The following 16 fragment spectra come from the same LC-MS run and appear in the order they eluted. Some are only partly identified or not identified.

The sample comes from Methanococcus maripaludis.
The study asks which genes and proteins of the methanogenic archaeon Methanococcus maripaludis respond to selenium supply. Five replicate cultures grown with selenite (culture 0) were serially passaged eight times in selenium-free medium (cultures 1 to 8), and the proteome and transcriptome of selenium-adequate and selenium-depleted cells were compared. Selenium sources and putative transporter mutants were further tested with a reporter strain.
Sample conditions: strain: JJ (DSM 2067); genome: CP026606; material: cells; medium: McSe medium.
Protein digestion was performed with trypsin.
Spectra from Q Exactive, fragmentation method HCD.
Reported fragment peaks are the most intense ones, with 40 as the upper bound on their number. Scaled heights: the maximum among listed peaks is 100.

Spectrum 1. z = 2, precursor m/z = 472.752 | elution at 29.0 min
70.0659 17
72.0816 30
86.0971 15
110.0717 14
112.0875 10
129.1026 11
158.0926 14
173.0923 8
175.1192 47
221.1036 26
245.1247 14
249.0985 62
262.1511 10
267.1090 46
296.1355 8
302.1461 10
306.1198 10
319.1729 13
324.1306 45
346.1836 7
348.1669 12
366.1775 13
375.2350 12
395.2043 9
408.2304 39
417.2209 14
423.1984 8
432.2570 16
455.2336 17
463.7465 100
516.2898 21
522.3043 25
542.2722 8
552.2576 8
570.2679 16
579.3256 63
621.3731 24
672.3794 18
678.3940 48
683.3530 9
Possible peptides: unassigned

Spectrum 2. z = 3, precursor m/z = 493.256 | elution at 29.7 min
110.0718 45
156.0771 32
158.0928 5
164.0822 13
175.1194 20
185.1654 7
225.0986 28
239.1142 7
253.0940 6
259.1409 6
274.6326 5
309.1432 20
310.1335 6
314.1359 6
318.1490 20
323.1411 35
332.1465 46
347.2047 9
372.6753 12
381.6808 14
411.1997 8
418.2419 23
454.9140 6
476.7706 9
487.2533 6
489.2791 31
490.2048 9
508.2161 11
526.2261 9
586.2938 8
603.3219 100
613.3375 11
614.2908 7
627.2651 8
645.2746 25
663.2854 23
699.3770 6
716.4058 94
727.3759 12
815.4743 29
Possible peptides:
1. N(deam)HTATHVINAAATR (almost certain, 98%)
Calculated mass: 1476.7433 Da | Matched intensity: 81% | Species: Methanococcus maripaludis
Peak identities:
110.0718 45 immonium H
156.0771 32 unknown
158.0928 5 y_1-17
164.0822 13 unknown
175.1194 20 y_1
185.1654 7 unknown
225.0986 28 a_2
239.1142 7 internal-HT
253.0940 6 b_2
259.1409 6 y_2-17
274.6326 5 unknown
309.1432 20 unknown
310.1335 6 unknown
314.1359 6 unknown
318.1490 20 unknown
323.1411 35 b_6-18^2
332.1465 46 b_6^2
347.2047 9 y_3
372.6753 12 b_7-18^2
381.6808 14 b_7^2
411.1997 8 internal-HTAT
418.2419 23 y_4
454.9140 6 y_13^3
476.7706 9 y_9^2
487.2533 6 prec-18^3
489.2791 31 y_5
490.2048 9 unknown
508.2161 11 b_5-18
526.2261 9 b_5
586.2938 8 y_6-17
603.3219 100 y_6
613.3375 11 y_12^2
614.2908 7 unknown
627.2651 8 unknown
645.2746 25 b_6-18
663.2854 23 b_6
699.3770 6 y_7-17
716.4058 94 y_7
727.3759 12 unknown
815.4743 29 y_8

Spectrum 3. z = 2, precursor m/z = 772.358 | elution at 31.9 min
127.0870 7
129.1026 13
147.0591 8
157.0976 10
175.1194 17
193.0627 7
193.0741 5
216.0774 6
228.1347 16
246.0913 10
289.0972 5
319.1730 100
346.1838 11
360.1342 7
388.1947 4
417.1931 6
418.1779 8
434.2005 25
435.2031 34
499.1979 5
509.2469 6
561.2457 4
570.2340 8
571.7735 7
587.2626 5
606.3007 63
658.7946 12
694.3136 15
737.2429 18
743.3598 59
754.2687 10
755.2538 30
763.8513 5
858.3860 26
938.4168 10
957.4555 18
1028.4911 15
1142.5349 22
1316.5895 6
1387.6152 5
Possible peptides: unknown

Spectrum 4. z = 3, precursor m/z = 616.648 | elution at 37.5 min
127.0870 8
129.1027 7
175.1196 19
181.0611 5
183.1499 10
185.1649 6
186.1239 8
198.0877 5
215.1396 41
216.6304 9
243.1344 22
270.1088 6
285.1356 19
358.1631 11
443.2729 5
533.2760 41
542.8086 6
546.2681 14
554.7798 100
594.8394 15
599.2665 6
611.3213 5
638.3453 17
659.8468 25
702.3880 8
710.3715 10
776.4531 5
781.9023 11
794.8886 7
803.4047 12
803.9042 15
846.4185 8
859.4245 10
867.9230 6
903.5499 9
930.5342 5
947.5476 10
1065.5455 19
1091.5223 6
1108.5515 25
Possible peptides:
1. IEDATPIPHDGTTPK(succ)R (more likely than not, 65%)
2. none of these (less likely, 35%)
Peak identities:
127.0870 8 unknown
129.1027 7 unknown
175.1196 19 y_1
181.0611 5 unknown
183.1499 10 unknown
185.1649 6 unknown
186.1239 8 unknown
198.0877 5 unknown
215.1396 41 a_2
216.6304 9 unknown
243.1344 22 b_2
270.1088 6 unknown
285.1356 19 unknown
358.1631 11 b_3
443.2729 5 unknown
533.2760 41 unknown
542.8086 6 unknown
546.2681 14 y_9-17^2
554.7798 100 y_9^2
594.8394 15 unknown
599.2665 6 unknown
611.3213 5 y_10^2
638.3453 17 unknown
659.8468 25 y_11^2
702.3880 8 y_5
710.3715 10 y_12^2
776.4531 5 unknown
781.9023 11 unknown
794.8886 7 y_14-17^2
803.4047 12 y_14^2
803.9042 15 y_14^2 13C
846.4185 8 unknown
859.4245 10 y_15-17^2
867.9230 6 y_15^2
903.5499 9 unknown
930.5342 5 unknown
947.5476 10 unknown
1065.5455 19 unknown
1091.5223 6 y_9-17
1108.5515 25 y_9

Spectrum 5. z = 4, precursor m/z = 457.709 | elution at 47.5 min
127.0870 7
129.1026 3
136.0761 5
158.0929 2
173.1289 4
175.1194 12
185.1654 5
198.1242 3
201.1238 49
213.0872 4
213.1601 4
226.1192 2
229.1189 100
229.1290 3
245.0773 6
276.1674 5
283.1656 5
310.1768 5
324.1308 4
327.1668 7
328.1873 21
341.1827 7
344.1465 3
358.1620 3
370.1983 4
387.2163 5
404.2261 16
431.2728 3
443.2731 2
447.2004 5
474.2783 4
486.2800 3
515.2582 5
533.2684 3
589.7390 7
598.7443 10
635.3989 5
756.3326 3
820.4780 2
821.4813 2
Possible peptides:
1. EH(cam)DAFVHMGDVEGATR (less likely, 35%)
2. (cam)-EHDAFVHMGDVEGATR (less likely, 25%)
3. E(cam)HDAFVHMGDVEGATR (less likely, 15%)
4. none of these (less likely, 25%)
Localization is not certain.
Peak identities, assuming the first:
127.0870 7 unknown
129.1026 3 unknown
136.0761 5 unknown
158.0929 2 y_1-17
173.1289 4 unknown
175.1194 12 y_1
185.1654 5 unknown
198.1242 3 unknown
201.1238 49 unknown
213.0872 4 unknown
213.1601 4 unknown
226.1192 2 unknown
229.1189 100 unknown
229.1290 3 unknown
245.0773 6 unknown
276.1674 5 y_2
283.1656 5 unknown
310.1768 5 unknown
324.1308 4 b_2
327.1668 7 unknown
328.1873 21 unknown
341.1827 7 unknown
344.1465 3 internal-DVE
358.1620 3 unknown
370.1983 4 unknown
387.2163 5 unknown
404.2261 16 y_4
431.2728 3 unknown
443.2731 2 unknown
447.2004 5 b_7^2
474.2783 4 unknown
486.2800 3 unknown
515.2582 5 y_5-18
533.2684 3 y_5
589.7390 7 b_10-18^2
598.7443 10 b_10^2
635.3989 5 unknown
756.3326 3 b_6
820.4780 2 unknown
821.4813 2 unknown

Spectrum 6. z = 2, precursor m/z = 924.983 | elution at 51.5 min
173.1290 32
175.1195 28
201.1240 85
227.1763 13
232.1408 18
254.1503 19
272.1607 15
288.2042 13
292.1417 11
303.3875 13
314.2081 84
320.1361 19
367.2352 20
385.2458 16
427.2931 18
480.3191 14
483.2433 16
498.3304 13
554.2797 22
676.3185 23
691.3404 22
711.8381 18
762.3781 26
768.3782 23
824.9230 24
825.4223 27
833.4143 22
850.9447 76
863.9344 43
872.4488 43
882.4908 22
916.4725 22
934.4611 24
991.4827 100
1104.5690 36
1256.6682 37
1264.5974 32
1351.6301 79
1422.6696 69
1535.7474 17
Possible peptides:
1. TVLLASC(cam)IGTAAHAGH(cam)GR (more likely than not, 75%)
2. none of these (less likely, 25%)
Peak identities:
173.1290 32 a_2
175.1195 28 y_1
201.1240 85 b_2
227.1763 13 internal-LL
232.1408 18 y_2
254.1503 19 internal-LAS-18
272.1607 15 internal-LAS
288.2042 13 unknown
292.1417 11 unknown
303.3875 13 unknown
314.2081 84 b_3
320.1361 19 unknown
367.2352 20 unknown
385.2458 16 internal-LLAS
427.2931 18 b_4
480.3191 14 b_5-18
483.2433 16 y_4
498.3304 13 b_5
554.2797 22 y_5
676.3185 23 y_13^2
691.3404 22 y_6
711.8381 18 y_14^2
762.3781 26 y_7
768.3782 23 y_15^2
824.9230 24 y_16^2
825.4223 27 y_16^2 13C
833.4143 22 y_8
850.9447 76 unknown
863.9344 43 unknown
872.4488 43 unknown
882.4908 22 unknown
916.4725 22 prec-17^2
934.4611 24 y_9
991.4827 100 y_10
1104.5690 36 y_11
1256.6682 37 unknown
1264.5974 32 y_12
1351.6301 79 y_13
1422.6696 69 y_14
1535.7474 17 y_15

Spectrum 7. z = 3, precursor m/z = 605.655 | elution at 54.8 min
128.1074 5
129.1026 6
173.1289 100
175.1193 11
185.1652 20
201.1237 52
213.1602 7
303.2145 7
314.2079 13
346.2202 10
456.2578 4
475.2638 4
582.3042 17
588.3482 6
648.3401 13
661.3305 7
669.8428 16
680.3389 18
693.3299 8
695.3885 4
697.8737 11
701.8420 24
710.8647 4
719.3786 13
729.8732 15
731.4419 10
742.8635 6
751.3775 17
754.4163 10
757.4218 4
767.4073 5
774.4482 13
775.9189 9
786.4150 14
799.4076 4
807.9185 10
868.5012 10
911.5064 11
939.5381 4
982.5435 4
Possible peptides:
1. TVIVGM(ox)DTAHSVLEK(carb)R (highly likely, 85%)
2. none of these (less likely, 15%)
Calculated mass: 1813.9356 Da | Matched intensity: 70%
Peak identities:
128.1074 5 unknown
129.1026 6 unknown
173.1289 100 a_2
175.1193 11 y_1
185.1652 20 internal-VI-28
201.1237 52 b_2
213.1602 7 internal-VI
303.2145 7 unknown
314.2079 13 b_3
346.2202 10 y_2
456.2578 4 y_7^2
475.2638 4 y_3
582.3042 17 unknown
588.3482 6 y_4
648.3401 13 unknown
661.3305 7 unknown
669.8428 16 y_12-64^2
680.3389 18 unknown
693.3299 8 y_12-17^2
695.3885 4 unknown
697.8737 11 unknown
701.8420 24 y_12^2
710.8647 4 unknown
719.3786 13 y_13-64^2
729.8732 15 unknown
731.4419 10 unknown
742.8635 6 y_13-17^2
751.3775 17 y_13^2
754.4163 10 unknown
757.4218 4 y_6-17
767.4073 5 unknown
774.4482 13 y_6
775.9189 9 y_14-64^2
786.4150 14 unknown
799.4076 4 y_14-17^2
807.9185 10 y_14^2
868.5012 10 unknown
911.5064 11 y_7
939.5381 4 unknown
982.5435 4 y_8

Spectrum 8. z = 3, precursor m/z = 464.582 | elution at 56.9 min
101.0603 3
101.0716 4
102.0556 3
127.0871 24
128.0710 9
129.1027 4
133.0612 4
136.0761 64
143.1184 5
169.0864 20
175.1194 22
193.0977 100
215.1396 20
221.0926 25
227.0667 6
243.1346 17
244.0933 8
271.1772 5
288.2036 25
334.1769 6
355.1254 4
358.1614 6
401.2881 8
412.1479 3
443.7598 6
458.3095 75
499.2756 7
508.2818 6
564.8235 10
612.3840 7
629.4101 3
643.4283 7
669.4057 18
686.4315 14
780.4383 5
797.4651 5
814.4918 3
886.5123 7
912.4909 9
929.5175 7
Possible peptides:
1. GYLEDQGK(carb)GIIR (highly likely, 90%)
Calculated mass: 1390.7205 Da | Matched intensity: 78%
Peak identities:
101.0603 3 unknown
101.0716 4 immonium Q
102.0556 3 immonium E
127.0871 24 unknown
128.0710 9 unknown
129.1027 4 unknown
133.0612 4 unknown
136.0761 64 immonium Y
143.1184 5 unknown
169.0864 20 unknown
175.1194 22 y_1
193.0977 100 a_2
215.1396 20 internal-LE-28
221.0926 25 b_2
227.0667 6 unknown
243.1346 17 internal-LE
244.0933 8 internal-DQ
271.1772 5 y_2-17
288.2036 25 y_2
334.1769 6 b_3
355.1254 4 unknown
358.1614 6 internal-LED
401.2881 8 y_3
412.1479 3 unknown
443.7598 6 unknown
458.3095 75 y_4
499.2756 7 unknown
508.2818 6 unknown
564.8235 10 unknown
612.3840 7 y_5-17
629.4101 3 y_5
643.4283 7 unknown
669.4057 18 y_6-17
686.4315 14 y_6
780.4383 5 unknown
797.4651 5 y_7-17
814.4918 3 y_7
886.5123 7 unknown
912.4909 9 y_8-17
929.5175 7 y_8

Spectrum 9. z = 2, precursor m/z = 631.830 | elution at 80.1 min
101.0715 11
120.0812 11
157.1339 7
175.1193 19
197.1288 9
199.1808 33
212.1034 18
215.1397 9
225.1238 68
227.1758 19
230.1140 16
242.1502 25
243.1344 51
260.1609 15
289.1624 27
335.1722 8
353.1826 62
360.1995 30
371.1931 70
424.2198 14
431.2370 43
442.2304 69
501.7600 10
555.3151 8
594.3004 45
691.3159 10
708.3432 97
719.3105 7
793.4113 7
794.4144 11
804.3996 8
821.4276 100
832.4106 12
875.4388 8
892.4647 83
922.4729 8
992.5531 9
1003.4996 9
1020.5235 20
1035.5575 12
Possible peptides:
1. (fo)-LTQALNYAAGGR (highly likely, 85%)
2. none of these (less likely, 15%)
Calculated mass: 1261.6415 Da | Matched intensity: 81%
Peak identities:
101.0715 11 immonium Q
120.0812 11 unknown
157.1339 7 unknown
175.1193 19 y_1
197.1288 9 unknown
199.1808 33 unknown
212.1034 18 internal-TQ-18
215.1397 9 a_2
225.1238 68 b_2-18
227.1758 19 unknown
230.1140 16 internal-TQ
242.1502 25 unknown
243.1344 51 b_2
260.1609 15 unknown
289.1624 27 y_3
335.1722 8 unknown
353.1826 62 b_3-18
360.1995 30 y_4
371.1931 70 b_3
424.2198 14 b_4-18
431.2370 43 y_5
442.2304 69 b_4
501.7600 10 unknown
555.3151 8 b_5
594.3004 45 y_6
691.3159 10 y_7-17
708.3432 97 y_7
719.3105 7 unknown
793.4113 7 unknown
794.4144 11 unknown
804.3996 8 y_8-17
821.4276 100 y_8
832.4106 12 unknown
875.4388 8 y_9-17
892.4647 83 y_9
922.4729 8 unknown
992.5531 9 unknown
1003.4996 9 y_10-17
1020.5235 20 y_10
1035.5575 12 unknown

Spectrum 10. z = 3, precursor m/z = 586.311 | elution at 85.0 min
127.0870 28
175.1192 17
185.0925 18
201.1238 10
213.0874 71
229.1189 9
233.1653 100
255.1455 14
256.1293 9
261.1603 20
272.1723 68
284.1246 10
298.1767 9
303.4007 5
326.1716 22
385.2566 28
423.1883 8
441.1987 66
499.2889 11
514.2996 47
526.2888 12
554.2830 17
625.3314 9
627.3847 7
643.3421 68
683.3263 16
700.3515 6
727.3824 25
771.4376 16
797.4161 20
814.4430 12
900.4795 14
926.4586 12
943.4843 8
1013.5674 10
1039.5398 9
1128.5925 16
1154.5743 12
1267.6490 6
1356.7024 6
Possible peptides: unidentified

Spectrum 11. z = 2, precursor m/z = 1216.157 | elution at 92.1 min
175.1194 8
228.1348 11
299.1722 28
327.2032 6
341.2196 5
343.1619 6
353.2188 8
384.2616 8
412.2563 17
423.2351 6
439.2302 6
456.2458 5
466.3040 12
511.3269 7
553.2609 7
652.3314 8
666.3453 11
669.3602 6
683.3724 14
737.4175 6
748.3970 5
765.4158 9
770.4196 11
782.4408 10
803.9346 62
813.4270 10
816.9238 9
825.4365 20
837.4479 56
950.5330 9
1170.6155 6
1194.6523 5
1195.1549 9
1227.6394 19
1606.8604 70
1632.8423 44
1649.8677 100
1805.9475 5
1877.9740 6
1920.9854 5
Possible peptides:
1. ALNLVDGVPGPK(carb)GGYIPTSLTYR (highly likely, 90%)
Calculated mass: 2430.2907 Da | Matched intensity: 65%
Peak identities:
175.1194 8 y_1
228.1348 11 internal-LN
299.1722 28 b_3
327.2032 6 internal-NLV
341.2196 5 internal-LNL
343.1619 6 unknown
353.2188 8 unknown
384.2616 8 a_4
412.2563 17 b_4
423.2351 6 internal-PGPK(carb)
439.2302 6 y_3
456.2458 5 unknown
466.3040 12 unknown
511.3269 7 b_5
553.2609 7 unknown
652.3314 8 unknown
666.3453 11 b_7-17
669.3602 6 unknown
683.3724 14 b_7
737.4175 6 unknown
748.3970 5 y_13^2
765.4158 9 b_8-17
770.4196 11 unknown
782.4408 10 b_8
803.9346 62 unknown
813.4270 10 unknown
816.9238 9 y_15-17^2
825.4365 20 y_15^2
837.4479 56 y_7
950.5330 9 y_8
1170.6155 6 y_10
1194.6523 5 unknown
1195.1549 9 unknown
1227.6394 19 y_11
1606.8604 70 unknown
1632.8423 44 y_15-17
1649.8677 100 y_15
1805.9475 5 y_17
1877.9740 6 unknown
1920.9854 5 y_18

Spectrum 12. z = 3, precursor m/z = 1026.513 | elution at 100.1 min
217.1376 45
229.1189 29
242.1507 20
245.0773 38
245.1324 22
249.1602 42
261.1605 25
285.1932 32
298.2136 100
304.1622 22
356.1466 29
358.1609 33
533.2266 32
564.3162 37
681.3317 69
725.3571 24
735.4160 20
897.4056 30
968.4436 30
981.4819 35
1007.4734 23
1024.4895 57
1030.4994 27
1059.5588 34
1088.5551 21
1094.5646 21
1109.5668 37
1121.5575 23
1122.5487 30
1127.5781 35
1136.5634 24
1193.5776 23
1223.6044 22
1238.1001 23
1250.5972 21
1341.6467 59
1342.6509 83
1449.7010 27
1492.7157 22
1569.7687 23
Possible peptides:
1. YLDEIGIPDLGK(cm)HNLPYIATDSTFGNR (less likely, 30%)
2. none of these (more likely than not, 70%)
Peak identities:
217.1376 45 unknown
229.1189 29 unknown
242.1507 20 unknown
245.0773 38 unknown
245.1324 22 unknown
249.1602 42 a_2
261.1605 25 unknown
285.1932 32 unknown
298.2136 100 unknown
304.1622 22 unknown
356.1466 29 unknown
358.1609 33 unknown
533.2266 32 unknown
564.3162 37 unknown
681.3317 69 y_6
725.3571 24 unknown
735.4160 20 unknown
897.4056 30 y_8
968.4436 30 y_9
981.4819 35 unknown
1007.4734 23 unknown
1024.4895 57 unknown
1030.4994 27 unknown
1059.5588 34 unknown
1088.5551 21 unknown
1094.5646 21 unknown
1109.5668 37 unknown
1121.5575 23 unknown
1122.5487 30 unknown
1127.5781 35 unknown
1136.5634 24 unknown
1193.5776 23 unknown
1223.6044 22 unknown
1238.1001 23 unknown
1250.5972 21 unknown
1341.6467 59 y_12
1342.6509 83 y_12 13C
1449.7010 27 unknown
1492.7157 22 b_13-17
1569.7687 23 unknown

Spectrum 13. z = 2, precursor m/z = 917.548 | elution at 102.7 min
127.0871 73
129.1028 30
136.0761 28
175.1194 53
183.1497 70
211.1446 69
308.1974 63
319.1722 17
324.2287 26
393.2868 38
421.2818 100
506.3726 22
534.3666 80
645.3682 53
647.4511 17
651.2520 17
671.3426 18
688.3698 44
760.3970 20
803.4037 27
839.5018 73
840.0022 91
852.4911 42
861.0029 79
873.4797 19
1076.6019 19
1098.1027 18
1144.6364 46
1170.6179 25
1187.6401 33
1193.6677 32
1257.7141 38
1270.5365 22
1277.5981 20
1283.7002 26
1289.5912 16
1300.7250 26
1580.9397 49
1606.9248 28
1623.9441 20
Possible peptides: not identified

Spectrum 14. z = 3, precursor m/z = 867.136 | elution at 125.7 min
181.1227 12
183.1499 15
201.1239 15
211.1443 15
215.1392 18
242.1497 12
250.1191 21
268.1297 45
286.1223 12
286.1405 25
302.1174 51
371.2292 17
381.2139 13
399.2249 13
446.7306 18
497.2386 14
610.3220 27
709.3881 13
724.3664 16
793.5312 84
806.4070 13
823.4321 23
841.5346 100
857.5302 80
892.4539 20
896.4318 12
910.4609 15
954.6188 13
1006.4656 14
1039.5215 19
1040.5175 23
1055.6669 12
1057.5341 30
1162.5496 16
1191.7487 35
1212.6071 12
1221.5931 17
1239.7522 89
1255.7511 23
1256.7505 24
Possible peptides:
1. NPDGLLNVSFPGM(ox)PSTIPLVILMR at M+2 (highly likely, 85%)
2. none of these (less likely, 15%)
Calculated mass: 2596.3757 Da | Matched intensity: 48%
Peak identities:
181.1227 12 unknown
183.1499 15 unknown
201.1239 15 unknown
211.1443 15 unknown
215.1392 18 unknown
242.1497 12 unknown
250.1191 21 unknown
268.1297 45 unknown
286.1223 12 unknown
286.1405 25 internal-DGL
302.1174 51 internal-PGM(ox)
371.2292 17 unknown
381.2139 13 unknown
399.2249 13 internal-DGLL
446.7306 18 unknown
497.2386 14 b_5
610.3220 27 b_6
709.3881 13 unknown
724.3664 16 b_7
793.5312 84 unknown
806.4070 13 b_8-17
823.4321 23 b_8
841.5346 100 y_7
857.5302 80 unknown
892.4539 20 b_9-18
896.4318 12 unknown
910.4609 15 b_9
954.6188 13 y_8
1006.4656 14 unknown
1039.5215 19 b_10-18
1040.5175 23 b_10-18 13C
1055.6669 12 y_9
1057.5341 30 b_10
1162.5496 16 unknown
1191.7487 35 unknown
1212.6071 12 unknown
1221.5931 17 unknown
1239.7522 89 y_11
1255.7511 23 unknown
1256.7505 24 unknown

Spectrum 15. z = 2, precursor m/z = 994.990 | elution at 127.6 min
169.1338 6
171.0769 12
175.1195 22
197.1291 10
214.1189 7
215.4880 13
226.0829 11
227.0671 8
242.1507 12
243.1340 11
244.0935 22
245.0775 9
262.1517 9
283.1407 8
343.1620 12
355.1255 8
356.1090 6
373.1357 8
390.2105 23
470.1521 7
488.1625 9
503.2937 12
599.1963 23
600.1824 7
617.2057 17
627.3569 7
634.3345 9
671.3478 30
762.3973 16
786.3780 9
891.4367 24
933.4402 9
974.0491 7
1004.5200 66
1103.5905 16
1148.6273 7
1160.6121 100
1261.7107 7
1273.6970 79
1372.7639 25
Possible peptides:
1. ENEN(deam)EVLGVIEQMLGASR (almost certain, 99%)
Calculated mass: 1987.9521 Da | Matched intensity: 80% | Species: Methanococcus maripaludis
Peak identities:
169.1338 6 unknown
171.0769 12 unknown
175.1195 22 y_1
197.1291 10 unknown
214.1189 7 unknown
215.4880 13 unknown
226.0829 11 b_2-18
227.0671 8 b_2-17
242.1507 12 internal-LGA
243.1340 11 internal-IE
244.0935 22 b_2
245.0775 9 internal-EN(deam)
262.1517 9 y_2
283.1407 8 unknown
343.1620 12 unknown
355.1255 8 b_3-18
356.1090 6 b_3-17
373.1357 8 b_3
390.2105 23 y_4
470.1521 7 b_4-18
488.1625 9 b_4
503.2937 12 y_5
599.1963 23 b_5-18
600.1824 7 b_5-17
617.2057 17 b_5
627.3569 7 unknown
634.3345 9 y_6
671.3478 30 unknown
762.3973 16 y_7
786.3780 9 unknown
891.4367 24 y_8
933.4402 9 unknown
974.0491 7 unknown
1004.5200 66 y_9
1103.5905 16 y_10
1148.6273 7 unknown
1160.6121 100 y_11
1261.7107 7 unknown
1273.6970 79 y_12
1372.7639 25 y_13

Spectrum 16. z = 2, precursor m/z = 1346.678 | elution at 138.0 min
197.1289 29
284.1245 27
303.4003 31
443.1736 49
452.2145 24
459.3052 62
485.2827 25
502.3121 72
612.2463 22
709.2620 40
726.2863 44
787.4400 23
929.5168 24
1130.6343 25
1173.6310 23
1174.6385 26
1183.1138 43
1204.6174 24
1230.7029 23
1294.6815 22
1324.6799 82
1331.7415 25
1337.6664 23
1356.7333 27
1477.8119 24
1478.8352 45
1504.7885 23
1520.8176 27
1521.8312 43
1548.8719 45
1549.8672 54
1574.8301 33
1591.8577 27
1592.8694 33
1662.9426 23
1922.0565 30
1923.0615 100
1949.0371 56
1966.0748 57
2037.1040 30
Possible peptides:
1. APDPAC(cam)NPYLAFTVM(ox)LAAGLDGVRR at M+1 (highly likely, 90%)
Calculated mass: 2690.3309 Da | Matched intensity: 35% | Species: Methanococcus maripaludis
Peak identities:
197.1289 29 unknown
284.1245 27 b_3
303.4003 31 unknown
443.1736 49 internal-PAC(cam)N
452.2145 24 b_5
459.3052 62 unknown
485.2827 25 unknown
502.3121 72 unknown
612.2463 22 b_6
709.2620 40 b_7-17
726.2863 44 b_7
787.4400 23 unknown
929.5168 24 unknown
1130.6343 25 unknown
1173.6310 23 unknown
1174.6385 26 y_11
1183.1138 43 unknown
1204.6174 24 y_22^2
1230.7029 23 unknown
1294.6815 22 unknown
1324.6799 82 unknown
1331.7415 25 unknown
1337.6664 23 prec-17^2
1356.7333 27 y_13-18
1477.8119 24 unknown
1478.8352 45 unknown
1504.7885 23 y_14-17
1520.8176 27 unknown
1521.8312 43 y_14
1548.8719 45 unknown
1549.8672 54 unknown
1574.8301 33 unknown
1591.8577 27 unknown
1592.8694 33 y_15
1662.9426 23 unknown
1922.0565 30 unknown
1923.0615 100 unknown
1949.0371 56 y_18-17
1966.0748 57 y_18
2037.1040 30 unknown